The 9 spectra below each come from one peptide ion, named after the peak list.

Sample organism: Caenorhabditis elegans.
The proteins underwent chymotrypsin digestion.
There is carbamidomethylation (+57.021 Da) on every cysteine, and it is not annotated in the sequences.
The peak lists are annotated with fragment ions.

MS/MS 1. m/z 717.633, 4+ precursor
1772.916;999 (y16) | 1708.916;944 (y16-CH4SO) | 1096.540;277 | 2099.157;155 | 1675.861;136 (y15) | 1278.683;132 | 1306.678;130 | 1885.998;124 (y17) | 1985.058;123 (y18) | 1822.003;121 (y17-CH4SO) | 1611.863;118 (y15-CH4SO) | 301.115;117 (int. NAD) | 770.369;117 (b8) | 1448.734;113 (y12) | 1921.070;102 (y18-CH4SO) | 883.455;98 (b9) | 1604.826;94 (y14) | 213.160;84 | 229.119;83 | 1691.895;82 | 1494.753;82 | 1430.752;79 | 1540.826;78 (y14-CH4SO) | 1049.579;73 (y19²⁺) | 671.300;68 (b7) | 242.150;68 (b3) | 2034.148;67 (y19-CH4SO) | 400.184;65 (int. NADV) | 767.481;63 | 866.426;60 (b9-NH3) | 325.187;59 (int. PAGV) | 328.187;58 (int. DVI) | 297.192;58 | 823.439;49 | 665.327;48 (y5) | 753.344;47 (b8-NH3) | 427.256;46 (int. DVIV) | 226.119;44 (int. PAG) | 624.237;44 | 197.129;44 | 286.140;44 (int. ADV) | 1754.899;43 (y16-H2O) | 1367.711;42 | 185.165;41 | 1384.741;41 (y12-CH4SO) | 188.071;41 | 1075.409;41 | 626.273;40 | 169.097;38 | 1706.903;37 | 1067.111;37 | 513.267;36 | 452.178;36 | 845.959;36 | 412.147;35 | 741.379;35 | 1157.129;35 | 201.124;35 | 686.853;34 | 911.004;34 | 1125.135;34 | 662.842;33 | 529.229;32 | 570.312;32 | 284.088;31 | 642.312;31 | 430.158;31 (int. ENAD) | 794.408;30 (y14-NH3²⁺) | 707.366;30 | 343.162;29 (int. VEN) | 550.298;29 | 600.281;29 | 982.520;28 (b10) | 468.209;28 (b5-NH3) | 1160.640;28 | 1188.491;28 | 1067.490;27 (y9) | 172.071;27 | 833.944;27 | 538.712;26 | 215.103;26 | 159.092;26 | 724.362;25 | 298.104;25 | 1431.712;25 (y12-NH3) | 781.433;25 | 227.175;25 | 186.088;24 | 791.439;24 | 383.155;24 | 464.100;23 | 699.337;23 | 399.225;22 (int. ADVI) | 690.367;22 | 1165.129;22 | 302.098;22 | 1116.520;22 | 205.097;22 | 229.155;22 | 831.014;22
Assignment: AAVENADVIVIPAGVPRKPGM(+15.99)TRDDLF
Probability: 90%
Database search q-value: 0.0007

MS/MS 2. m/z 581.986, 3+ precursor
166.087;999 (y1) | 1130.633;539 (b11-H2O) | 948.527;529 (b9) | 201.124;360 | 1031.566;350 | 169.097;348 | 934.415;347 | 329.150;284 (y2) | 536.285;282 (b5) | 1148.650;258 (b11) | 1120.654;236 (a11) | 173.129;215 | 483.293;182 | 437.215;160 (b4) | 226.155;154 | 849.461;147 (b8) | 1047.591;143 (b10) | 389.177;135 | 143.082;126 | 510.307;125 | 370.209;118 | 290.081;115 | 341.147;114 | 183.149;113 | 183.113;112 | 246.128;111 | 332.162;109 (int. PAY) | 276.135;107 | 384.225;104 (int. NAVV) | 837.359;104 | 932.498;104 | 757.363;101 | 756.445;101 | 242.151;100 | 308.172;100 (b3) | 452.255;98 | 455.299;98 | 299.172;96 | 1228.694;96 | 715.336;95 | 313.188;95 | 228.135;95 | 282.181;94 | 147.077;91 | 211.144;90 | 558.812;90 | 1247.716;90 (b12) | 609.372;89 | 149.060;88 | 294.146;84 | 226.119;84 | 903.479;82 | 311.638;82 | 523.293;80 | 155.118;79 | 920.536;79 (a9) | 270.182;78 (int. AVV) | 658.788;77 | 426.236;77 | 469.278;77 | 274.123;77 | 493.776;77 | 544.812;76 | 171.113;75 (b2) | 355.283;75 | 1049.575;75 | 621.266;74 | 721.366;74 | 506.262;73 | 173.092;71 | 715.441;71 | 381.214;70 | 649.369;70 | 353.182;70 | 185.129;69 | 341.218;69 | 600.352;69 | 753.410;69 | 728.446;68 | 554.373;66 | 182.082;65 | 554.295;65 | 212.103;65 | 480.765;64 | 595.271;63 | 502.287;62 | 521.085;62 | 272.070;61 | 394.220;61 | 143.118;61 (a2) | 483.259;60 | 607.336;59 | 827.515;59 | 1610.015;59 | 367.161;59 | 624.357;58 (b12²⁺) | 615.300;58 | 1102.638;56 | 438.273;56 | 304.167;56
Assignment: LGHEVKNAVVTVPAYF
Probability: 99%
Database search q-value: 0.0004

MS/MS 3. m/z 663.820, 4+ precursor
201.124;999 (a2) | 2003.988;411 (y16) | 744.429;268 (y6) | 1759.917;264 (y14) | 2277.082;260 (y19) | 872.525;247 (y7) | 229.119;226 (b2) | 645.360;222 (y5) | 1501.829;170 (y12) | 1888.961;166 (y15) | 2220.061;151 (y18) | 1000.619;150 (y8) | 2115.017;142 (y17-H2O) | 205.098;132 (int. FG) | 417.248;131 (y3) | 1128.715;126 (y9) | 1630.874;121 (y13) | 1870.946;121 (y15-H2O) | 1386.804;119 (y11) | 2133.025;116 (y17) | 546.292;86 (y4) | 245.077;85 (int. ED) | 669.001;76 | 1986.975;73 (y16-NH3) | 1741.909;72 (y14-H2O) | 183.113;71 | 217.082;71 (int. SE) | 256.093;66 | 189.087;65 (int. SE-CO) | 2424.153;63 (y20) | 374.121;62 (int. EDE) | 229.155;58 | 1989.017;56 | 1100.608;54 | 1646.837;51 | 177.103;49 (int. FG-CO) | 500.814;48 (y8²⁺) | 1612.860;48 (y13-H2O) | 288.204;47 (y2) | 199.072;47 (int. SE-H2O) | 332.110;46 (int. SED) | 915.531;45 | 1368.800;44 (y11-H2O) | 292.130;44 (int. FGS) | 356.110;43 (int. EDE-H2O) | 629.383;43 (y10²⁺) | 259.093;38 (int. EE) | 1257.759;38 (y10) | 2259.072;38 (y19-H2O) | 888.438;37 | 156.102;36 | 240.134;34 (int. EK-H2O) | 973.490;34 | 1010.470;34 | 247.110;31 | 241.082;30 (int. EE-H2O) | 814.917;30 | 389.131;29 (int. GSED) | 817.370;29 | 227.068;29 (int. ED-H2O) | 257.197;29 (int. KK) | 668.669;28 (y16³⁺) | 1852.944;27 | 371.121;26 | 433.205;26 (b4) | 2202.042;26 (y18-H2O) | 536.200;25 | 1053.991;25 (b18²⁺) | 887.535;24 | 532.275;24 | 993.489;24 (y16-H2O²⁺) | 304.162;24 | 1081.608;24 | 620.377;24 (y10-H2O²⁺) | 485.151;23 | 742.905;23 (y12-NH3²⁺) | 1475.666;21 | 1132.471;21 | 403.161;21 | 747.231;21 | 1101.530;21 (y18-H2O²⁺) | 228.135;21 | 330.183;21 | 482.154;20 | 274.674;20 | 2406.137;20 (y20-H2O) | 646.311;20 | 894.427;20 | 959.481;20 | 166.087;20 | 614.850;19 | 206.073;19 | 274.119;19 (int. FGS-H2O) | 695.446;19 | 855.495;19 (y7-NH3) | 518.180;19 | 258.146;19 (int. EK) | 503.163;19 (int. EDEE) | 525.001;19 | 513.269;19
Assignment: DLFGSEDEEEDEEKKKVVEERL
Probability: 99%
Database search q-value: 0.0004

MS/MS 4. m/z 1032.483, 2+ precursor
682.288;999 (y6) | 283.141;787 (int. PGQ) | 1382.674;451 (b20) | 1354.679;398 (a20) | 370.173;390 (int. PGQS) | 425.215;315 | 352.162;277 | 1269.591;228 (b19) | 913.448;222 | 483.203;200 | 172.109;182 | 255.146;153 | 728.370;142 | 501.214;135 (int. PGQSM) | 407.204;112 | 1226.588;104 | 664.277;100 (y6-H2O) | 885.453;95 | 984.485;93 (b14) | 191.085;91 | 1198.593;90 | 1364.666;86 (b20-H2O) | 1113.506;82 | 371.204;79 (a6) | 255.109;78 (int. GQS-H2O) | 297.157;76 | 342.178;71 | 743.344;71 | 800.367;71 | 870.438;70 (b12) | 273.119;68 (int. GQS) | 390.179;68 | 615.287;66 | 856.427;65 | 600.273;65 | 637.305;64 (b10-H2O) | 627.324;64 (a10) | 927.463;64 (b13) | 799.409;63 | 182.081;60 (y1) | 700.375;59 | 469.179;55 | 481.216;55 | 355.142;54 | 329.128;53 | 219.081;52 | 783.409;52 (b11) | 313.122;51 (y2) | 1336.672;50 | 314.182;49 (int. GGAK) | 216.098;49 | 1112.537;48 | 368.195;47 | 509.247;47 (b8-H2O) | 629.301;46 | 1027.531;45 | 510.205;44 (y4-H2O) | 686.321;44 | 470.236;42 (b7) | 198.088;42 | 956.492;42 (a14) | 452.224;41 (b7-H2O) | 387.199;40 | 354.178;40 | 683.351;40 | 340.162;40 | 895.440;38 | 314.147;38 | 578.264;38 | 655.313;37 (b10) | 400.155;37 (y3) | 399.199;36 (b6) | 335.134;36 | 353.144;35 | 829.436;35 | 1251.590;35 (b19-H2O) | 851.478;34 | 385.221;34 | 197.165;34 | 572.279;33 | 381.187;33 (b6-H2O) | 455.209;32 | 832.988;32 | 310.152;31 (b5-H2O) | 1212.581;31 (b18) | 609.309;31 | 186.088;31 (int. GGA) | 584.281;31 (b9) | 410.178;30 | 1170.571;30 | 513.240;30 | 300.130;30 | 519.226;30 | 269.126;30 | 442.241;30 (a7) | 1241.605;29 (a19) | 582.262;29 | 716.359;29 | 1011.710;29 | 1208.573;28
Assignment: GVGGGAAGGAKSGGGGGGGIPGQSMY
Probability: 99%
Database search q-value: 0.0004

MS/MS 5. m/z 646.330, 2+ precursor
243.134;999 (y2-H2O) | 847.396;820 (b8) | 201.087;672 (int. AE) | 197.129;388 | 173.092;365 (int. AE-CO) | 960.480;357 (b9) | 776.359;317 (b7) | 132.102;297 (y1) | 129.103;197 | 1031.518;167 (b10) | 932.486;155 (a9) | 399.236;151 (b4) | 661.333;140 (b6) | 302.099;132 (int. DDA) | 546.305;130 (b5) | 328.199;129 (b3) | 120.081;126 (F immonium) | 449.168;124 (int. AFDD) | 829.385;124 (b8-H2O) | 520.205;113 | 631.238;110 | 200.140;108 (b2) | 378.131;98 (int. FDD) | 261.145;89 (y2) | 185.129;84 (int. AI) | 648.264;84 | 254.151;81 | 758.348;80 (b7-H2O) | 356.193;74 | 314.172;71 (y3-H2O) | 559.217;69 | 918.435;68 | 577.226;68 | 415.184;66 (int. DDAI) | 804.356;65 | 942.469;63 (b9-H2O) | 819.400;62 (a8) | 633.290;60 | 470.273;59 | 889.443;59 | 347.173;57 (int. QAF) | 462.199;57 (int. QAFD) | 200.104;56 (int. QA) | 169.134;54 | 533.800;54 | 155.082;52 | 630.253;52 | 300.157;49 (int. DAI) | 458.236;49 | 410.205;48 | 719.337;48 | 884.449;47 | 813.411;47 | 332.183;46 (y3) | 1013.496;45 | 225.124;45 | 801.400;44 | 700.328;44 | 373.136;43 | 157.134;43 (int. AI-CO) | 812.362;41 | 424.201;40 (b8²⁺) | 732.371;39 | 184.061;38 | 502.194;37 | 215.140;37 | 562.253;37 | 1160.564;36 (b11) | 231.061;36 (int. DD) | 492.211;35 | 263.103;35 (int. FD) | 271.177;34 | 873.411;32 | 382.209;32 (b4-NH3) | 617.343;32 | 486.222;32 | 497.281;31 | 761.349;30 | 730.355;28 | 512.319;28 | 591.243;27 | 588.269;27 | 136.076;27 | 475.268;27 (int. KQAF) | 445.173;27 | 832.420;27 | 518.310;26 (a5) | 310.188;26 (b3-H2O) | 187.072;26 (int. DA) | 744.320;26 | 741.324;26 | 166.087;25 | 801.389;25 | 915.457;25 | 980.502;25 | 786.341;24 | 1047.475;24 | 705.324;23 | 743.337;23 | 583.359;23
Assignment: AKQAFDDAIAEL
Probability: 99%
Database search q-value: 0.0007

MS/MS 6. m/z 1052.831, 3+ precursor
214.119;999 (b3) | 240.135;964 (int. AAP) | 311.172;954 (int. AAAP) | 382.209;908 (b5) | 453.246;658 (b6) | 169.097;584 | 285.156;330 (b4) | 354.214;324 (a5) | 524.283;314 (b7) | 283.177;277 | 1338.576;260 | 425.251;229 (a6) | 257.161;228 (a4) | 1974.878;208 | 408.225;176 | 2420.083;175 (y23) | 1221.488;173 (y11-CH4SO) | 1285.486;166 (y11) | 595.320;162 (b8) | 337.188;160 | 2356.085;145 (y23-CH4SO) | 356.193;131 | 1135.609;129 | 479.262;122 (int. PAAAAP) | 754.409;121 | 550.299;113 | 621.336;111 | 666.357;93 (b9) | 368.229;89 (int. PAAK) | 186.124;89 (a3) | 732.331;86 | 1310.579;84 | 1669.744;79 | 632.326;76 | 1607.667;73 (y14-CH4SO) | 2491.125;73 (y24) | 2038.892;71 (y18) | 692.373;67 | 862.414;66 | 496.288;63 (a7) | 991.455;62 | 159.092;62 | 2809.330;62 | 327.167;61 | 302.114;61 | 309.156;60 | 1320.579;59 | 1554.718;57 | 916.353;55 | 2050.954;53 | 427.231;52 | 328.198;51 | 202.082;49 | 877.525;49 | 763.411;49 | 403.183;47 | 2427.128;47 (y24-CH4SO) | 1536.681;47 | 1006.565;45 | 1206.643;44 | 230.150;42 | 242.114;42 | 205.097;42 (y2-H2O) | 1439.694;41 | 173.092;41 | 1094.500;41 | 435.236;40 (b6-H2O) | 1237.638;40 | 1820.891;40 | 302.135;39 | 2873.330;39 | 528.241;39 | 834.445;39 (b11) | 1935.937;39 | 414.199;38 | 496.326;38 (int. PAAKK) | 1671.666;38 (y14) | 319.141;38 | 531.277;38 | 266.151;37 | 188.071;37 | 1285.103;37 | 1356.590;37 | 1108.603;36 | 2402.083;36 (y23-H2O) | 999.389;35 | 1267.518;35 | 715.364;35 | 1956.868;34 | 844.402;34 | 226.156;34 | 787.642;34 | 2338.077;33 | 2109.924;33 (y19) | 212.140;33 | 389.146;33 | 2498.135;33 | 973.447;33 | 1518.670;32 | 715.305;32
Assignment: AAAAPAAAAAPAAAAPAAKKEEPKEESDDDM(+15.99)GF
Probability: 90%
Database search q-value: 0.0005

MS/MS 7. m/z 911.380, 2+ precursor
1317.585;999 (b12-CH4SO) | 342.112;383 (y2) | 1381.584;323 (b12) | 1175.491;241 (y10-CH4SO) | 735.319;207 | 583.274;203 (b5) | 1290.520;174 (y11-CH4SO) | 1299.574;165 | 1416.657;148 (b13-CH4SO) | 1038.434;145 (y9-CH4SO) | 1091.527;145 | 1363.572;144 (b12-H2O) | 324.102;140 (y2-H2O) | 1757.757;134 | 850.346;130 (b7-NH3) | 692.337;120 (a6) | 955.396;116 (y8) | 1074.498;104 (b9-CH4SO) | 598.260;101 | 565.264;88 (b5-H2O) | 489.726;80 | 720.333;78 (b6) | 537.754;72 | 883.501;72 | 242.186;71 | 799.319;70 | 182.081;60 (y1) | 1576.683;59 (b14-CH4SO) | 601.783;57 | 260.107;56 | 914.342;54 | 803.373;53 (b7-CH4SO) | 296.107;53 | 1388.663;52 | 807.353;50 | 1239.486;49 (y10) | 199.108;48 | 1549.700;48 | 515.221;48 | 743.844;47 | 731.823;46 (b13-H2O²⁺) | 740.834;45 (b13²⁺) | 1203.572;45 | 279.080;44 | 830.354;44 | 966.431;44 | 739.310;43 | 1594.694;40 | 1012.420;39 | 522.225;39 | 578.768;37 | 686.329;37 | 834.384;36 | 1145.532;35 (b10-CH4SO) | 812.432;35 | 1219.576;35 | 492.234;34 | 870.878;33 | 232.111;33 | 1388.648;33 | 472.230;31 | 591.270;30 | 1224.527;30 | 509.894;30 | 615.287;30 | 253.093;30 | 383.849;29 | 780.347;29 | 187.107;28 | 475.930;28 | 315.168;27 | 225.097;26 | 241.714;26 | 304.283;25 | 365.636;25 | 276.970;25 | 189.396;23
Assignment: (-17.03)-QDLKDHM(+15.99)RDAGDVCY
Probability: 90%
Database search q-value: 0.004

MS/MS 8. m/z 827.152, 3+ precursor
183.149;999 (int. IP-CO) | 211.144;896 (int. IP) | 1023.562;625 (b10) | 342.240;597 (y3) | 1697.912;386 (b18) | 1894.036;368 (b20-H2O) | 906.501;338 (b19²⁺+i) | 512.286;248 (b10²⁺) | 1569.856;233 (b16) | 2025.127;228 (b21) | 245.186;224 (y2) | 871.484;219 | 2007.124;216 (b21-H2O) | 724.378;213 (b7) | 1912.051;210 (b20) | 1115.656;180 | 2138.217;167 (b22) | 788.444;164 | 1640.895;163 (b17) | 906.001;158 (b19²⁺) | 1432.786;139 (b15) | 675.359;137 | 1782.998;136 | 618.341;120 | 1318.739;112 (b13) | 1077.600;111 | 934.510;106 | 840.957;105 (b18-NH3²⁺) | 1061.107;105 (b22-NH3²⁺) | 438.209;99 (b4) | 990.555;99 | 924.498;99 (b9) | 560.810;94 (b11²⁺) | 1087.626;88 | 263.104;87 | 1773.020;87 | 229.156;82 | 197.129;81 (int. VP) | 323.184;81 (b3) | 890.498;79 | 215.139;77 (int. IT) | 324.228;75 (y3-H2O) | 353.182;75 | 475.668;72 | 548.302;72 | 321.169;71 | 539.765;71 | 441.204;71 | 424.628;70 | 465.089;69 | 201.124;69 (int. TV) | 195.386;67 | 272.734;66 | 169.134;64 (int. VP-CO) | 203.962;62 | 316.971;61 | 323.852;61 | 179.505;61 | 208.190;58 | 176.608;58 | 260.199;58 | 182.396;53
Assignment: KGHDASKTVVPVVGGHAGITIIPLL
Probability: 99%
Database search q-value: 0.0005

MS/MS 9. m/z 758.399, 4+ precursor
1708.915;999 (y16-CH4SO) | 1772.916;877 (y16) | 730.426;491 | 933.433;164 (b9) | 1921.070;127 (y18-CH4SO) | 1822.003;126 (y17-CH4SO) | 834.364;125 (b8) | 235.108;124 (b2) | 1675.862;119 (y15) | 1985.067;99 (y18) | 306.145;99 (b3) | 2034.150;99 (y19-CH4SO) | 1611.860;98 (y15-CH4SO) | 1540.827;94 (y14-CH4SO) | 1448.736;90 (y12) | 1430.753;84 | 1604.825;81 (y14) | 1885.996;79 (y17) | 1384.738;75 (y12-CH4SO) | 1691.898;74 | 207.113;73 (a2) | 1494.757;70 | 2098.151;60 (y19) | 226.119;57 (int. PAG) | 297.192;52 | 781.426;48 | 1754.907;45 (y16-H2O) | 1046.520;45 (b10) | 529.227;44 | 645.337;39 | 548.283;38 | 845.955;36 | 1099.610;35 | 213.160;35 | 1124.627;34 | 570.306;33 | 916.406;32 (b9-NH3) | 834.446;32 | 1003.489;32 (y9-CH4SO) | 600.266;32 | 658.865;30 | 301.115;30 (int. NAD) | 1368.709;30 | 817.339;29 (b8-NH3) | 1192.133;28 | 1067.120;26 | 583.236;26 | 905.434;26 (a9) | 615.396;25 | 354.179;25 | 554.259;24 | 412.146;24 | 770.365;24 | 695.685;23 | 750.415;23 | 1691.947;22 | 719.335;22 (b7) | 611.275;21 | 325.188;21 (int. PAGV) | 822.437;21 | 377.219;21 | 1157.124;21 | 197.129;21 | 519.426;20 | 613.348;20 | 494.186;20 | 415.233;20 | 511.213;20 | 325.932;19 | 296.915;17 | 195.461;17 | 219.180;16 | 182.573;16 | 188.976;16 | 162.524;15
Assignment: YAAVENADVIVIPAGVPRKPGM(+15.99)TRDDLF
Probability: 90%
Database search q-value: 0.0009